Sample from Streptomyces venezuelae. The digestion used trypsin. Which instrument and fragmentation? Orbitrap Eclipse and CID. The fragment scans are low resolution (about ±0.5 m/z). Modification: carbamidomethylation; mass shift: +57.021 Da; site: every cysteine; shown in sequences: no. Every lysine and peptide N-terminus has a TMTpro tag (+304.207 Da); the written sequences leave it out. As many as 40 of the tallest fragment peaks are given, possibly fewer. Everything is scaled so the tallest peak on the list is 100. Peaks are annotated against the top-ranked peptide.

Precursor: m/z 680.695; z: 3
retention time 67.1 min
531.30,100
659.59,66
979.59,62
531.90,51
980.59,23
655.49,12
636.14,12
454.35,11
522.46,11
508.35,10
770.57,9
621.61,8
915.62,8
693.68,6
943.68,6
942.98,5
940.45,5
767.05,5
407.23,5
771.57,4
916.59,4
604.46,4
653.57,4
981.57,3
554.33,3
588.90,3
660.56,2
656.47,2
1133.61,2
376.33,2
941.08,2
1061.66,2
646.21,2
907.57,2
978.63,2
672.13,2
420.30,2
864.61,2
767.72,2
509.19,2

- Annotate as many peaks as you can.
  {"y2": 508.35, "y3": 655.49, "y4": 770.57, "y5": 907.57, "y5^2": 454.35, "y7": 1061.66, "y7^2": 531.30, "y8^2": 588.90, "b1": 420.30, "b3": 604.46, "b5": 864.61, "b6": 979.59, "b8": 1133.61, "b9^2": 636.14, "b10^2": 693.68, "y7-H2O^2": 522.46, "y2 M+1": 509.19, "y3 M+1": 656.47, "y4 M+1": 771.57, "b6 M+1": 980.59}

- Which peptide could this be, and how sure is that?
  DAIM[+15.9949]IDPGHDFGK [0.99]

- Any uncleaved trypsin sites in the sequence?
  No missed cleavages.

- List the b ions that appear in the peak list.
  b1, b3, b5, b6, b8, b9 and b10.

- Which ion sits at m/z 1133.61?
  The peak at m/z 1133.61 is the ion b8, which here means the first 8 residues (DAIMIDPG), charge 1+.